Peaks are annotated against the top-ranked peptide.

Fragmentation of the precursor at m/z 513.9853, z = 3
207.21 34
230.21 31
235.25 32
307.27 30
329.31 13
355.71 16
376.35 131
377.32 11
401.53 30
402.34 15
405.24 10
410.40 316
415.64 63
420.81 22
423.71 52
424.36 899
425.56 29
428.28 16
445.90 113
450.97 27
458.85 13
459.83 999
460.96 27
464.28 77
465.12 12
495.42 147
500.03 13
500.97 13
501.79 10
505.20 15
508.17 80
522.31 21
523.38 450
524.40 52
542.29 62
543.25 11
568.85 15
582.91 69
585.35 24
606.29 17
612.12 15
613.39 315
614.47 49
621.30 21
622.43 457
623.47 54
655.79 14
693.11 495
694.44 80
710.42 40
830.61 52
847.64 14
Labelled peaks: y1 +K[TMT6plex] = 376.35, y2 +F = 523.38, y3 +V = 622.43, y5 +HA = 830.61, y6(2+) +P = 464.28, b3 +[TMT6plex]-VVN = 542.29, b4 +A = 613.39, b5 +P = 710.42, b6(2+) +H = 424.36, b7(2+) +A = 459.83, b9(2+) +VF = 582.91, b2-H2O = 410.40, a4 = 585.35, y1 isotope = 377.32, b3 isotope = 543.25, b4 isotope = 614.47, y3 isotope = 623.47
Peptide call: [TMT6plex]-VVNAPHAVFK[TMT6plex]
Posterior probability: 0.99
Modified residues: a TMT 6/10/11-plex tag on the N-terminus and a TMT 6/10/11-plex tag on K10 | Chemical formula: C67[13C]8H120N16[15N]2O16 | Monoisotopic mass: 1538.9339 Da | Precursor error: +0.1 ppm | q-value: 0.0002 | Protein: acetyl-CoA carboxytransferase (PAPYR_5624, A0ABQ8UHD7) | Residues: 636-645 | Taxon: Paratrimastix pyriformis | Neutral mass: 1538.934 Da

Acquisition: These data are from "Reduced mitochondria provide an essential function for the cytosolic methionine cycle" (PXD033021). Organism of origin: Paratrimastix pyriformis. Recorded for this sample: material: cells; tmt channels: differential centrifugation subcellular fractions (LOPIT). Enzymatic digestion was performed using trypsin. Measured on Orbitrap Fusion (CID). MS2 resolution: low (0.5 m/z tolerance).